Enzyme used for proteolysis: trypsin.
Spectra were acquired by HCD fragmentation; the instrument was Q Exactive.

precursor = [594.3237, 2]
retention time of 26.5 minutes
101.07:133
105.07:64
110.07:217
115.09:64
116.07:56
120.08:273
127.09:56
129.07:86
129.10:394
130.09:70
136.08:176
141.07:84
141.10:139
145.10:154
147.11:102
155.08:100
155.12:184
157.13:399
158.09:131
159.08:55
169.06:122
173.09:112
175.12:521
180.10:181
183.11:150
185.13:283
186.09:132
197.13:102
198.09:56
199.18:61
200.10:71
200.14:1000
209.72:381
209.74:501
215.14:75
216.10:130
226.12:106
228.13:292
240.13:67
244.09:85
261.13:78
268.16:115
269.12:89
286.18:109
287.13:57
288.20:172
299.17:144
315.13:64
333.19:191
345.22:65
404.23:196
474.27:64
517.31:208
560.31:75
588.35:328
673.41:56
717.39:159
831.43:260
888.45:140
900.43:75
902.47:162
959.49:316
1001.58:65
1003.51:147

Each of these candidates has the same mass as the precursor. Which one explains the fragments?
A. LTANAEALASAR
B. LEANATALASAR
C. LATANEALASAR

Choice C, LATANEALASAR. Matches among the b and y ions: 9 for A, 5 for B and 11 for C.

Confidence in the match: very high, 99%
Fragment ions:
157.13,a(2)
158.09,y(1)-NH3
175.12,y(1)
185.13,b(2)
268.16,b(3)-H2O
269.12,TAN-H2O internal
286.18,b(3)
287.13,TAN internal
315.13,ANE internal
333.19,y(3)
404.23,y(4)
517.31,y(5)
588.35,y(6)
717.39,y(7)
831.43,y(8)
902.47,y(9)
1003.51,y(10)